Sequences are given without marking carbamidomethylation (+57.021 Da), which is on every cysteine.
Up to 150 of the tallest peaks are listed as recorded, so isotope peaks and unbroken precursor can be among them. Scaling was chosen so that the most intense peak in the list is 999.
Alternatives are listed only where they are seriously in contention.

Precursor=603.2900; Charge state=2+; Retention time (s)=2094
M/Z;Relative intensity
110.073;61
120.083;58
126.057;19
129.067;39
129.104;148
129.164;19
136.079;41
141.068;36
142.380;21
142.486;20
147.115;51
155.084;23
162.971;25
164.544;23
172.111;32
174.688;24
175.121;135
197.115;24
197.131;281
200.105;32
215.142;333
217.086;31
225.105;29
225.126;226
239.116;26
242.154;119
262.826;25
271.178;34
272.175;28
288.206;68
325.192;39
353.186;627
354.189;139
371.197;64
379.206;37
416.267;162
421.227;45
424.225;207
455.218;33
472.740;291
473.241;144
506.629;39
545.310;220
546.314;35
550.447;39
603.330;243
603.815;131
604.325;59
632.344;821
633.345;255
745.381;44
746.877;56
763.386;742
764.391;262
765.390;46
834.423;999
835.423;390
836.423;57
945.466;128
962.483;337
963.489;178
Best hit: ELQAMSEQLR at M+1
Match confidence: high, 90%
Molecular formula: C49H85N15O18S | Matched intensity: 79% | Bonds covered: 8 of 9 | Taxon: Homo sapiens | Neutral mass: 1204.565 Da (M+1 peak)
Peak identities: 172.11 (int QA-CO) | 175.12 (y1) | 200.11 (int QA) | 215.14 (a2) | 217.09 (int SE) | 225.13 (b2-H2O) | 242.15 (int LQ) | 271.18 (y2-NH3) | 288.21 (y2) | 353.19 (b3-H2O) | 354.19 (b3-H2O isotope) | 371.20 (b3) | 416.27 (y3) | 424.23 (b4-H2O) | 472.74 (y8-H2O 2+) | 473.24 (y8-H2O 2+ isotope) | 545.31 (y4) | 546.31 (y4 isotope) | 632.34 (y5) | 633.35 (y5 isotope) | 745.38 (y6-H2O) | 763.39 (y6) | 764.39 (y6 isotope) | 765.39 (y6 2nd isotope) | 834.42 (y7) | 835.42 (y7 isotope) | 836.42 (y7 2nd isotope) | 962.48 (y8) | 963.49 (y8 isotope)

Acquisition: In terms of species, the sample is from Homo sapiens. The proteins had been digested by trypsin. Spectra were acquired by HCD fragmentation.